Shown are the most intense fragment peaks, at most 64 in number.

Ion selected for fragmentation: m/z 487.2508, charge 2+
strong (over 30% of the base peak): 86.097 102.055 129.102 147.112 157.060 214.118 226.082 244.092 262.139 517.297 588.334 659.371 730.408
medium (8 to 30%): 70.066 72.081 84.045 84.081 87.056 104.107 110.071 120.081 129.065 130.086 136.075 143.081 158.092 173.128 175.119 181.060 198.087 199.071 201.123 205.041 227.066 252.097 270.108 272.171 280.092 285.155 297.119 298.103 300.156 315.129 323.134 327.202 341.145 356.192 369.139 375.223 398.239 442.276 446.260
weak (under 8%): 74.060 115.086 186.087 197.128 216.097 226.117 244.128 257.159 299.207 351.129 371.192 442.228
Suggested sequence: (ac)-SNAAAAALDK
Confidence: more likely than not, 70%
Other possibilities: none
Observed mass: 972.487 Da
Peak annotations: 86.097: imm. L/I, 588.334: y6+, 244.092: b2+, 226.082: b2-H2O+, 262.139: y2+, 659.371: y7+, 214.118: internal AAA, 147.112: y1+, 730.408: y8+, 102.055: a1+, 517.297: y5+, 129.102: y1-H2O+, 446.260: y4+, 84.081: imm. K-NH3, 375.223: y3+, 285.155: internal AAAA, 315.129: b3+, 227.066: b2-NH3+, 130.086: y1-NH3+, 298.103: b3-NH3+, 87.056: imm. N, 143.081: internal AA, 297.119: b3-H2O+, 369.139: b4-NH3+, 158.092: internal NA-CO, 300.156: internal ALD, 327.202: internal AAAL, 216.097: a2+, 115.086: internal AA-CO, 371.192: internal AALD, 244.128: y2-H2O+, 186.087: internal NA

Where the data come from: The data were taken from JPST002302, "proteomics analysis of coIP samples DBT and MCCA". Sample: Mus musculus. The peptides come from proteins digested with trypsin. Run on Q Exactive, fragmented with HCD.